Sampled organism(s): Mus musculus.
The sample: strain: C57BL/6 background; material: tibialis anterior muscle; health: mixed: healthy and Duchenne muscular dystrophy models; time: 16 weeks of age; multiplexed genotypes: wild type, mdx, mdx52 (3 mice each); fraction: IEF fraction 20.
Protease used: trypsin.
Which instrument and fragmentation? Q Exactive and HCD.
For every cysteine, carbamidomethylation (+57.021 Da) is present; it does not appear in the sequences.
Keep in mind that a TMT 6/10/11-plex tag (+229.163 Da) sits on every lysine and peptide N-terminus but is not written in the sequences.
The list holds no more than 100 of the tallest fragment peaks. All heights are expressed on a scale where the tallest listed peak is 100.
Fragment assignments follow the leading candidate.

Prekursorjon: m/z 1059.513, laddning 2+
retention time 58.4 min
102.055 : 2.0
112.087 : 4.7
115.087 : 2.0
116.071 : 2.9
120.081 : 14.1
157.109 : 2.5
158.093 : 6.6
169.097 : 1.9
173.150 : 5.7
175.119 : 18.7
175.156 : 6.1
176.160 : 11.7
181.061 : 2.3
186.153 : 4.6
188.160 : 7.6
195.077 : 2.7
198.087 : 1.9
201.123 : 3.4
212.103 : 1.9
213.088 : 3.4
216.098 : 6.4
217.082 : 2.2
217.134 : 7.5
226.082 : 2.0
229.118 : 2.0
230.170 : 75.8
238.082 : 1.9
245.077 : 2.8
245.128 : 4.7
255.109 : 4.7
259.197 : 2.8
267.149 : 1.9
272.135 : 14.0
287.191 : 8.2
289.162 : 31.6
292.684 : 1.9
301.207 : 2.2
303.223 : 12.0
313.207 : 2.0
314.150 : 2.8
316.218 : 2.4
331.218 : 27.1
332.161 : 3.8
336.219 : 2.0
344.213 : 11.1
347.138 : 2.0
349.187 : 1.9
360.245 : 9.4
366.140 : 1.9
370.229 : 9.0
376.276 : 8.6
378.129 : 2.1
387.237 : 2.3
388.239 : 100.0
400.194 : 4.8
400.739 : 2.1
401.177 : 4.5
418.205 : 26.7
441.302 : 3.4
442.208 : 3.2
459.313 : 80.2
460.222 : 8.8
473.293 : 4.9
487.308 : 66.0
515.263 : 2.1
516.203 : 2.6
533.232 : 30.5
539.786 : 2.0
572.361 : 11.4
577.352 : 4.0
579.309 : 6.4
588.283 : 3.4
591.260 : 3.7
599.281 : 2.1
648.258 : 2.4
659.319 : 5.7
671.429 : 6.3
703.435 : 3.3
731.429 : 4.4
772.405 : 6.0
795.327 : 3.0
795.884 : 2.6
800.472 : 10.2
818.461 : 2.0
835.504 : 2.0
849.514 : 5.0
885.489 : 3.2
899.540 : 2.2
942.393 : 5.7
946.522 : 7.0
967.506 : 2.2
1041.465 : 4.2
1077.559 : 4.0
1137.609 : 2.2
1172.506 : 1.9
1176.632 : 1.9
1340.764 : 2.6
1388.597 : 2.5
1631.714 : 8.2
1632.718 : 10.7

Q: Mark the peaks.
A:
b2	388.239
a3	459.313
intact tag	230.170
b3	487.308
y2	289.162
y4	533.232
b1	331.218
y3	418.205
y1	175.119
immonium F	120.081
y2-17	272.135
a1	303.223
y13 iso1	1632.718
a2	360.245
b2-18	370.229
int PFSQ	460.222
y13	1631.714
int PF-28	217.134
b7	946.522
y1-17	158.093
int SQ	216.098
y7	942.393
y3-18	400.194
int PF	245.128
immonium R-17	112.087
y3-17	401.177
b5	731.429
y8	1041.465
b8	1077.559
int PFS	332.161
int PFSQM	591.260
a5	703.435
y6	795.327
int PFS-18	314.150
int DE	245.077
y4-17	516.203
y1-18	157.109
y5	648.258
int DE-28	217.082
int FDD	378.129
immonium E	102.055
b6	818.461
int SQM	347.138
b9	1176.632
int SQ-18	198.087
y9	1172.506

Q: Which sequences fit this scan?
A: TGVPFSQMVFFDDENR 99%